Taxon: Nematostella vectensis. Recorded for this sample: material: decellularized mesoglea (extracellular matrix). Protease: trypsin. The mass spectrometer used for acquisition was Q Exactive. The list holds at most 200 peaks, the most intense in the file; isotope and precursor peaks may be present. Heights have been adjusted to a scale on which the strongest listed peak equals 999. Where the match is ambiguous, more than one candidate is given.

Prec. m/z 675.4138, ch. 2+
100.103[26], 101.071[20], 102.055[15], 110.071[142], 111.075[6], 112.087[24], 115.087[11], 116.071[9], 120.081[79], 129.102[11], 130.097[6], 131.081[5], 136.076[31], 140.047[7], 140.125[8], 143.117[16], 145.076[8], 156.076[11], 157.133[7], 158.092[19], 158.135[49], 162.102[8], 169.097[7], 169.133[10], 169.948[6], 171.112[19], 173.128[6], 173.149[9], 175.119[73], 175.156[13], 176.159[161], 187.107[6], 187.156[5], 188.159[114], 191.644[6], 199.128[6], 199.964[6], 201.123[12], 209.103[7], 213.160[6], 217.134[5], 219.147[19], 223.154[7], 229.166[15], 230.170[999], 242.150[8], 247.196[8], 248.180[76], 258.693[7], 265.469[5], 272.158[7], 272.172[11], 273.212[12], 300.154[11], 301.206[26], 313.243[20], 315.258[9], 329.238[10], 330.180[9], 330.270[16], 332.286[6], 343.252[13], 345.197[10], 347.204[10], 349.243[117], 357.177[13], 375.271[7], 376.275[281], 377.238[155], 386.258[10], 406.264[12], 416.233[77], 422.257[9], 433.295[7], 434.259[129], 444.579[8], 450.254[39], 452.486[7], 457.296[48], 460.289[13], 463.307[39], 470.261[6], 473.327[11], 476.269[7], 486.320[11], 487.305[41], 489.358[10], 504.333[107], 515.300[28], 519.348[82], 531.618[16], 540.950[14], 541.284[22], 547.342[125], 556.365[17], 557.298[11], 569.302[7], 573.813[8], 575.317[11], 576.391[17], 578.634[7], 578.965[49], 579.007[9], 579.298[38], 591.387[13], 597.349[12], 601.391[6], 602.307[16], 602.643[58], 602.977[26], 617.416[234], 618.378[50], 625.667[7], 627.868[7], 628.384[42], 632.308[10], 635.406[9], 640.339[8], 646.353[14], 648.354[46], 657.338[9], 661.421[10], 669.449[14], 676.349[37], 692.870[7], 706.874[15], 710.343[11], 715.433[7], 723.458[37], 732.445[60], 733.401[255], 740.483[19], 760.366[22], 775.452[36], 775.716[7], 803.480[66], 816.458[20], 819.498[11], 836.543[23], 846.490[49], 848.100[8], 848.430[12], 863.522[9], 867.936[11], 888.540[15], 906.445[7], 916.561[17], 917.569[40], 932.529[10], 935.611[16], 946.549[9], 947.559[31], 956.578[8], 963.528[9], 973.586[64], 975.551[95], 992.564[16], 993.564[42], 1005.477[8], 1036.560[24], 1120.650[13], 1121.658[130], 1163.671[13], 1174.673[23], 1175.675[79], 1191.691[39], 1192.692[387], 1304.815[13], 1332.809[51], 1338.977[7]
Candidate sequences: {"(+229.16)-FGLADLQK(+229.16)": "almost certain"}
Mods: a TMT 6/10/11-plex tag on the N-terminus and a TMT 6/10/11-plex tag on K8
Elemental formula: C57[13C]8H106N12[15N]2O16
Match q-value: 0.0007
Protein's organism: Nematostella vectensis
Identified fragments: 376.28 y1, 504.33 y2, 617.42 y3, 732.45 y4, 803.48 y5, 916.56 y6, 973.59 y7, 377.24 b1, 434.26 b2, 547.34 b3, 618.38 b4, 733.40 b5, 846.49 b6, 486.32 y2-H2O, 349.24 a1, 406.26 a2, 519.35 a3, 242.15 internal GLA, 300.15 internal LAD, 357.18 internal DLQ, 101.07 Imm-Q, 120.08 Imm-F, 230.17 whole tag